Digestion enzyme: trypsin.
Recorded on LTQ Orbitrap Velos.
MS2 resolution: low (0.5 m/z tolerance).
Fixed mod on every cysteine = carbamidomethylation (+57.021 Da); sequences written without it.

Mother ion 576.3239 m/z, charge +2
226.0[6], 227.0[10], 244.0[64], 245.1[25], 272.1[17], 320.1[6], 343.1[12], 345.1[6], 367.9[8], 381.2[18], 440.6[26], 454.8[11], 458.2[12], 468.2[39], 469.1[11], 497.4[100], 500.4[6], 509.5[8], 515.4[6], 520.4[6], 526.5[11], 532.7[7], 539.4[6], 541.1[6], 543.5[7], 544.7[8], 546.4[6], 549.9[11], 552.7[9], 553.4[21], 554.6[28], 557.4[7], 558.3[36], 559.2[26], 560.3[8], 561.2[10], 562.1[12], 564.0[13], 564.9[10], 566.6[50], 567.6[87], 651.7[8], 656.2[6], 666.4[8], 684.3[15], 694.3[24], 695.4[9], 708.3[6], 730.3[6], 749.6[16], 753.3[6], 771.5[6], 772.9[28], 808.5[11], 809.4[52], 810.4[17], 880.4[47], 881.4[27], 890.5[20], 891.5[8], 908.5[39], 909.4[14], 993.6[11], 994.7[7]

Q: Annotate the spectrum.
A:
m/z 226.0: y2-H2O
m/z 227.0: y2-NH3
m/z 244.0: y2 or a3
m/z 272.1: b3
m/z 343.1: b4
m/z 381.2: y3
m/z 454.8: b9²⁺
m/z 458.2: b5
m/z 468.2: y4
m/z 469.1: y4 M+1
m/z 497.4: y9²⁺
m/z 532.7: y10²⁺
m/z 567.6: prec-H2O²⁺
m/z 666.4: b7-H2O
m/z 684.3: b7
m/z 694.3: y6
m/z 695.4: y6 M+1
m/z 753.3: b8-H2O
m/z 809.4: y7
m/z 810.4: y7 M+1
m/z 880.4: y8
m/z 881.4: y8 M+1
m/z 890.5: b9-H2O
m/z 891.5: b9-H2O M+1
m/z 908.5: b9
m/z 909.4: b9 M+1
m/z 993.6: y9
m/z 994.7: y9 M+1

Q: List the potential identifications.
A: SALADLLSHPK
Reliability: firm, 99%
Competing matches: none